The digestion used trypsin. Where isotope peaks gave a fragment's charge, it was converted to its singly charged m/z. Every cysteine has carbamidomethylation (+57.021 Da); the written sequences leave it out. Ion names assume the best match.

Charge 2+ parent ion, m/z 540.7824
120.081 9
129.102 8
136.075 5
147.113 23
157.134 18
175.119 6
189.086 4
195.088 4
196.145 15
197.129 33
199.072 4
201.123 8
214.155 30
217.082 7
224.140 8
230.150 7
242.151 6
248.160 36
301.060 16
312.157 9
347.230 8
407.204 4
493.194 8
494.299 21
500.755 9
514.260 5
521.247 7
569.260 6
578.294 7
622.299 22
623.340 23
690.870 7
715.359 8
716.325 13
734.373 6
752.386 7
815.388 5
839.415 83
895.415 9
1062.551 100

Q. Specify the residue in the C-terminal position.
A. K = lysine.

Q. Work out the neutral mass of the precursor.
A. From (m/z − 1.00728) × 2 we get 1079.550 Da.

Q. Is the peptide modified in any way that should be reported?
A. Nope.

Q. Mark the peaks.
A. 147.113 -> y1 +K, 248.160 -> y2 +T, 347.230 -> y3 +V, 494.299 -> y4 +F, 623.340 -> y5 +E, 752.386 -> y6 +E, 839.415 -> y7 +S, 242.151 -> b2 +QL, 129.102 -> y1-H2O, 230.150 -> y2-H2O, 734.373 -> y6-H2O, 224.140 -> b2-H2O, 312.157 -> b3-NH3, 569.260 -> b5-H2O, 716.325 -> b6-H2O, 815.388 -> b7-H2O, 214.155 -> a2, 189.086 -> SE-CO internal, 199.072 -> SE-H2O internal, 201.123 -> LS internal, 217.082 -> SE internal, 493.194 -> SEEF internal, 120.081 -> F immonium

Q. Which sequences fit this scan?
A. QLSEEFVTK (confidence 99%)

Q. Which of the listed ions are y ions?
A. y1, y2, y3, y4, y5, y6 and y7.

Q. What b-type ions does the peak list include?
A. b2.

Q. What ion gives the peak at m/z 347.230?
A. The ion y3 gives the peak at m/z 347.230; it corresponds to the last 3 residues (VTK), charge 1+.

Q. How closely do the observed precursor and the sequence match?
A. The m/z should be 540.7822 in theory, so the error is +0.3 ppm.